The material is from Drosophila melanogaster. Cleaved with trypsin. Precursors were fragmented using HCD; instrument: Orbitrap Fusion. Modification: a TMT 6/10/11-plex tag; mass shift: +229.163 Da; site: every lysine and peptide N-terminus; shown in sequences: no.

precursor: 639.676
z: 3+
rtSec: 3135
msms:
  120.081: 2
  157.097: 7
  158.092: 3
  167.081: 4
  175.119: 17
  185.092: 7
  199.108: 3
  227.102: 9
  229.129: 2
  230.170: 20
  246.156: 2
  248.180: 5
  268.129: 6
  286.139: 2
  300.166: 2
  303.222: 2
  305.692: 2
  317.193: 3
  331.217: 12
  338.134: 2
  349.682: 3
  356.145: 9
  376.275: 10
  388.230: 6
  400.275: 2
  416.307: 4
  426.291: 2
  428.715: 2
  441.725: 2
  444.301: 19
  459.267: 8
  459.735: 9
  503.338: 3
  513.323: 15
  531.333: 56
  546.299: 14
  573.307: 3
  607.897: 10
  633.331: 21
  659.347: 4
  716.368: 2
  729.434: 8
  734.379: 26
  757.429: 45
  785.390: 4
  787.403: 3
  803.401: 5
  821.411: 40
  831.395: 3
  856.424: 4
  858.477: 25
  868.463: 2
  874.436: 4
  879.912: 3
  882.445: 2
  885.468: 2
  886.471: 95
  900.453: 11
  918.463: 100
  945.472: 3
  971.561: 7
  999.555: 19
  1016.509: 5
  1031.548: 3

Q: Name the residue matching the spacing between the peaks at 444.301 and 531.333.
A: Gap of 87.032 observed, consistent with residue mass 87.032 for serine (S).

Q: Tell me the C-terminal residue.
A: R, arginine.

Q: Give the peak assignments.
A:
* 175.119 = y1 +R
* 246.156 = y2 +A
* 317.193 = y3 +A
* 388.230 = y4 +A
* 459.267 = y5 +A
* 546.299 = y6 +S
* 633.331 = y7 +S
* 734.379 = y8 +T
* 821.411 = y9 +S
* 918.463 = y10 +P
* 459.735 = y10^2
* 1031.548 = y11 +L
* 331.217 = b1 +T
* 444.301 = b2 +I
* 531.333 = b3 +S
* 757.429 = b5 +PE
* 886.471 = b6 +E
* 999.555 = b7 +L
* 158.092 = y1-NH3
* 229.129 = y2-NH3
* 300.166 = y3-NH3
* 716.368 = y8-H2O
* 803.401 = y9-H2O
* 900.453 = y10-H2O
* 785.390 = y16-NH3^2
* 426.291 = b2-H2O
* 513.323 = b3-H2O
* 868.463 = b6-H2O
* 303.222 = a1
* 416.307 = a2
* 503.338 = a3
* 729.434 = a5
* 858.477 = a6
* 971.561 = a7
* 157.097 = int(SP-CO)
* 167.081 = int(SP-H2O)
* 185.092 = int(SP)
* 199.108 = int(PE-CO)
* 227.102 = int(PE)
* 268.129 = int(PST-H2O)
* 286.139 = int(PST)
* 338.134 = int(PEE-H2O)
* 356.145 = int(PEE)
* 230.170 = tag ion

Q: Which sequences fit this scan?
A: TISPEELPSTSSAAAAR
Probability correct: 99%

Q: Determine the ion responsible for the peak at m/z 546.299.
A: The identity of the m/z 546.299 peak is y6: the last 6 residues (SAAAAR), charge 1+.